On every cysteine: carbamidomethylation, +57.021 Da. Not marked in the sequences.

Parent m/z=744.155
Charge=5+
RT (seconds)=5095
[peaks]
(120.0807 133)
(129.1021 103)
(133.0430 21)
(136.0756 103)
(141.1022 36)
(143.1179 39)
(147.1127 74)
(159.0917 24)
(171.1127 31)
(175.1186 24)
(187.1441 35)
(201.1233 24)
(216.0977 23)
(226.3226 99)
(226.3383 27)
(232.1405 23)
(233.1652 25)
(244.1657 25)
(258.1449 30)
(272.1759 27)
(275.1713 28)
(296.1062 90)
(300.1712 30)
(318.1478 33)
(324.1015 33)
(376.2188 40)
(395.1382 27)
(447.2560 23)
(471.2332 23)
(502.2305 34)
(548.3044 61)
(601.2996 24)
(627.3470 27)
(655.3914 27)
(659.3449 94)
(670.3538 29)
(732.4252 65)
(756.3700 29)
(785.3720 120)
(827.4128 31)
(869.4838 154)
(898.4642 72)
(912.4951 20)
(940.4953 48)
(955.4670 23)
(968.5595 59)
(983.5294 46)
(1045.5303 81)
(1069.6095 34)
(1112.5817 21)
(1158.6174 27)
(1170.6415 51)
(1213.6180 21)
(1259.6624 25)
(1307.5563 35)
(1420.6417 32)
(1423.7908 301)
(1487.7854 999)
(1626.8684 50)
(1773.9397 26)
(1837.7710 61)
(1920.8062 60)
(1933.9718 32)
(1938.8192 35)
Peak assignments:
120.0807 Imm-F
129.1021 y1-18
133.0430 Imm-C(cam)
136.0756 Imm-Y
147.1127 y1
258.1449 int. LSG
471.2332 b4
670.3538 y6
785.3720 y7
898.4642 y8
940.4953 y17(2+)
1045.5303 y9
1158.6174 y10
1259.6624 y11
1307.5563 b11
1420.6417 b12
1837.7710 b16
1920.8062 b17-18
1938.8192 b17
Sequence: VFSHPQDCAQHLMNGDTLSGVYTIFLN[Deamidated]GELSHK [fairly high, 90%]
Chemical formula: C163H246N44O52S2 | Explained intensity: 27% | Cleavages seen: 12 of 32 | Organism: Rattus norvegicus

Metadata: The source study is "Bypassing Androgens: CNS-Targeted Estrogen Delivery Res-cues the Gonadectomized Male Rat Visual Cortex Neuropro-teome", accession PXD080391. The sample analysed here came from Rattus norvegicus. Sample details: strain: Brown Norway; material: visual cortex; treatment: orchiectomy. The protease here was trypsin. Tandem mass spectra were obtained on Orbitrap Exploris 480.